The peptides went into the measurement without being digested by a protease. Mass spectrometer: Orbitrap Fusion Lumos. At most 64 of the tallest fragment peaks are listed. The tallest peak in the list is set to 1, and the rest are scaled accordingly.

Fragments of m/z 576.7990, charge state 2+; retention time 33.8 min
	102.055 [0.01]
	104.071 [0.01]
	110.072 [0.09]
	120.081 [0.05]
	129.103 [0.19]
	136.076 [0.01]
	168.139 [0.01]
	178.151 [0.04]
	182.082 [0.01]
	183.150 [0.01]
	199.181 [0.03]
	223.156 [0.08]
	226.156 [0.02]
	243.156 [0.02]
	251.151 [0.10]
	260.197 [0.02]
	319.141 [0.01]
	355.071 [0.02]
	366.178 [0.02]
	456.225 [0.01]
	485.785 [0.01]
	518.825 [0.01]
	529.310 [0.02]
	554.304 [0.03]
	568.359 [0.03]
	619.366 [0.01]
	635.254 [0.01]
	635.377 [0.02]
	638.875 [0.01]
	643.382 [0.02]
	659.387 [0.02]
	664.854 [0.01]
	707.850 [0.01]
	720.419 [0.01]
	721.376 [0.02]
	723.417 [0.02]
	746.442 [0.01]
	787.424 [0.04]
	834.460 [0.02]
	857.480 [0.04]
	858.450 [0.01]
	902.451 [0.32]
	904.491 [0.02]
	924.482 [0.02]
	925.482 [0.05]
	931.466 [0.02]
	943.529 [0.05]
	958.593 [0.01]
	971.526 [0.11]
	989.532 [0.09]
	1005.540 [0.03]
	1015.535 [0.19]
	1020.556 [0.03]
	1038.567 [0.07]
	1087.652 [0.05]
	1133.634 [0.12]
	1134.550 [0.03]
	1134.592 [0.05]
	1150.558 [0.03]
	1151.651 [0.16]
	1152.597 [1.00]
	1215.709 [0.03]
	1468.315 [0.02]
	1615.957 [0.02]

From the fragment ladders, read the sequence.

The precursor at m/z 576.7990 with charge 2+ has a neutral mass of 1151.583 Da.

y-ion series, C-terminus onward, starting at 19.018 (water plus a proton):
y1 182.082: +163.064 = Y
y2 319.141: +137.059 = H
y(n) 787.424: +468.283 = residues not identified by this step
y(n) 902.451: +115.027 = D
y(n) 1015.535: +113.084 = L/I
From the last y ion up to MH+: 137.06 = H

b ions in order from the N-terminus, measured from a proton (1.007):
b2 251.151: +250.144 = maybe H + L/I; order not shown
b3 366.178: +115.027 = D
b(n) 721.376: +355.198 = residues not identified by this step
b(n) 834.460: +113.084 = L/I
b(n) 971.526: +137.066 = H
Last b -> MH+ - H2O (whole peptide): 163.05 = Y

What the steps support is HLD<355.198>LHY; they leave the rest open. L is written for L/I.

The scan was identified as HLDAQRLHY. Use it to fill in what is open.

Gap 355.198 -> AQR (355.197)
The whole peptide comes to 1151.584 Da, against 1151.583 measured.

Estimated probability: 99%
Fragment annotation: 1152.597 precursor, 902.451 y7, 1015.535 y8, 971.526 b8, 251.151 b2, 110.072 imm H, 223.156 a2, 943.529 a8, 787.424 y6, 834.460 b7, 721.376 b6, 366.178 b3, 136.076 imm Y, 319.141 y2, 182.082 y1